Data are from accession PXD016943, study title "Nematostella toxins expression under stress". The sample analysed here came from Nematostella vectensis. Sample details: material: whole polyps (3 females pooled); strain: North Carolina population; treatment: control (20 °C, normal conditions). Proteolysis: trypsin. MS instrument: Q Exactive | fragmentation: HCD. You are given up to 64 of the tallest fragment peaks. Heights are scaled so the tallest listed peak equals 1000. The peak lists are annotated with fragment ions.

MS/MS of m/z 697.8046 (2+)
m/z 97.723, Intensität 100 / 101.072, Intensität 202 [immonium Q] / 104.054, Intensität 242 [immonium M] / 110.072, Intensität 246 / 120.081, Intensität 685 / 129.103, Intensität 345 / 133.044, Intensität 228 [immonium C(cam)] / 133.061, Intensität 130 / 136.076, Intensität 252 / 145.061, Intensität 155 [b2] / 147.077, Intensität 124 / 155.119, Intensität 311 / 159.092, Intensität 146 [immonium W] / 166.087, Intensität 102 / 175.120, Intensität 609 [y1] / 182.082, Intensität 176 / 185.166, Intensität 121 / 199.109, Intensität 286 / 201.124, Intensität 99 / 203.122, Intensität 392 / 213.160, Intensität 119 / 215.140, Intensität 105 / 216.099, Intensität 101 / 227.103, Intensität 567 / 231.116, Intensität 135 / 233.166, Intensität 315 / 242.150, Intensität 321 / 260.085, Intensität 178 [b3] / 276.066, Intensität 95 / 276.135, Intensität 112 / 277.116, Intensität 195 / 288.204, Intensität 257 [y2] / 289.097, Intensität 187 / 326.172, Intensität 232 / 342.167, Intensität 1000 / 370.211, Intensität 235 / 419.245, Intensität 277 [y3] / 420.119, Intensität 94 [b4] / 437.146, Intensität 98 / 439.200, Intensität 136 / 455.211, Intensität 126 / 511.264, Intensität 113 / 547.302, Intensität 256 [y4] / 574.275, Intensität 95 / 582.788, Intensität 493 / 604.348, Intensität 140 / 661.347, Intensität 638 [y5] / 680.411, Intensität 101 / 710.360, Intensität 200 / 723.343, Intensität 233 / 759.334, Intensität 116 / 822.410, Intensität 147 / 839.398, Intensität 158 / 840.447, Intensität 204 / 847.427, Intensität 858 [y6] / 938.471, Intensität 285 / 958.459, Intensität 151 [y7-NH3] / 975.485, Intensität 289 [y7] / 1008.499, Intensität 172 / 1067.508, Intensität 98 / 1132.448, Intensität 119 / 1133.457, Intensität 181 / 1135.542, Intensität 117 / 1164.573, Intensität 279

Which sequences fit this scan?
SGDC(cam)QWNQMIR
Confidence in the match: very strong

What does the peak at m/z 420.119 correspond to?
The ion b4 gives the peak at m/z 420.119; it corresponds to the first 4 residues (SGDC), charge 1+.

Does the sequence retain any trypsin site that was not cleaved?
No, none.

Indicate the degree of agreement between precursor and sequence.
Error +5.7 ppm vs. calculated m/z 697.8006.